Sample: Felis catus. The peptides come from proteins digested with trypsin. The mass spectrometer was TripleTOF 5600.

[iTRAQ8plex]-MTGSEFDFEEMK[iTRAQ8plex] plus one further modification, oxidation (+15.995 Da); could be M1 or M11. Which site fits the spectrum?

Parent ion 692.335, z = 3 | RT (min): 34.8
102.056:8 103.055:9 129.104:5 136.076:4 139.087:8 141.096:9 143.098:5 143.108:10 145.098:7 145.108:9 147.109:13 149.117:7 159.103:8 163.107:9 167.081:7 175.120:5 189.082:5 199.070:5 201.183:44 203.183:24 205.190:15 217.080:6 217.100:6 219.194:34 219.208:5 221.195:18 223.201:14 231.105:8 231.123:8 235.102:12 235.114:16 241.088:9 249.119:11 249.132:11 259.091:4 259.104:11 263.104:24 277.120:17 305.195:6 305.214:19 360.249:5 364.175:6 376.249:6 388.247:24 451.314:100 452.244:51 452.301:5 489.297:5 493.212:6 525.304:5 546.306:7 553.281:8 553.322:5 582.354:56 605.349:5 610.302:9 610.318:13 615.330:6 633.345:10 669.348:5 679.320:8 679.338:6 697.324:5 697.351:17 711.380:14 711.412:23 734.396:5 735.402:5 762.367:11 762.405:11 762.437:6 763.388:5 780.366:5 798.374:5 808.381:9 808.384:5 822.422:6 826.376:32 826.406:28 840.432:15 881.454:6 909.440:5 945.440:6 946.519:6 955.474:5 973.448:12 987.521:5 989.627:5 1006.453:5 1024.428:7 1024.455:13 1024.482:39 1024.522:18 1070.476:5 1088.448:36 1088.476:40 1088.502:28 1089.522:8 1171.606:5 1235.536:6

With the modification on M1 there is a fit to b1 at 452.244, y2 at 582.354 and b7 at 1088.476; with it on M11 there is not. It is on M1, making the peptide [iTRAQ8plex]-M[Oxidation]TGSEFDFEEMK[iTRAQ8plex].

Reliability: 0.99
Labelled peaks: 451.314 = y1 | 582.354 = y2 | 452.244 = b1 | 1088.476 = b7 | 1024.482 = b7-CH4SO | 826.406 = b5 | 711.412 = y3 | 697.351 = b4 | 840.432 = y4 | 610.318 = b3 | 973.448 = b6 | 633.345 = b4-CH4SO | 808.381 = b5-H2O | 553.281 = b2 | 822.422 = y4-H2O | 1235.536 = b8 | 679.338 = b4-H2O | 669.348 = a4 | 987.521 = y5 | 1070.476 = b7-H2O | 525.304 = a2